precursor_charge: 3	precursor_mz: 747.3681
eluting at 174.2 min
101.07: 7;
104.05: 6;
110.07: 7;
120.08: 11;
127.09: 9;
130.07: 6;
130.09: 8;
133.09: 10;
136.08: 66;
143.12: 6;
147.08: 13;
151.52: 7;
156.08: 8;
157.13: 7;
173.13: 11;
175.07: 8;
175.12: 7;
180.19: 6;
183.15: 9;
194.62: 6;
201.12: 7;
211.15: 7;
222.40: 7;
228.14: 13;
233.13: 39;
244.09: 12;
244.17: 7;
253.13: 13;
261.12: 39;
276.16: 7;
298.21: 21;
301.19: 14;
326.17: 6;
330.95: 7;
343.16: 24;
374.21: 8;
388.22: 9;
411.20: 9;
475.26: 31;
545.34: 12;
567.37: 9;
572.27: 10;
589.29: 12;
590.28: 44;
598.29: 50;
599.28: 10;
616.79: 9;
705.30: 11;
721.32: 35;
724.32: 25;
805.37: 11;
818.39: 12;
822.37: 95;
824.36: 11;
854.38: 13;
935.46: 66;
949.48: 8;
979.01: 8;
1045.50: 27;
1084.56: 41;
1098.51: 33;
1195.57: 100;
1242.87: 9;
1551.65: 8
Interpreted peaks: 244.17 [y2] | 301.19 [y3] | 388.22 [y4] | 475.26 [y5] | 721.32 [y7] | 822.37 [y8] | 935.46 [y9] | 1098.51 [y10] | 1195.57 [y11] | 598.29 [y11++] | 175.07 [b2] | 590.28 [b6] | 705.30 [b7] | 818.39 [b8] | 130.09 [y1-NH3] | 244.09 [b3-H2O] | 343.16 [b4-H2O] | 572.27 [b6-H2O] | 147.08 [a2] | 183.15 [int. LP-CO] | 211.15 [int. LP] | 228.14 [int. VQ] | 233.13 [int. PY-CO] | 261.12 [int. PY] | 374.21 [int. LPY] | 101.07 [immonium Q] | 104.05 [immonium M] | 136.08 [immonium Y]
Sequences that fit:
1) SSSVQTDINLPYLTMDSSGPK	very high
Mods: none
Chemical formula: C95H154N24O36S
Calculated monoisotopic mass: 2239.0678 Da
Matched intensity: 66%
Backbone bonds with an ion: 13 of 20
Organism: Homo sapiens
Order not shown by the fragments: S3-T6, N9-L10, M15-D16, P20-K21

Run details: The sample analysed here came from Homo sapiens. Fragmentation | HCD.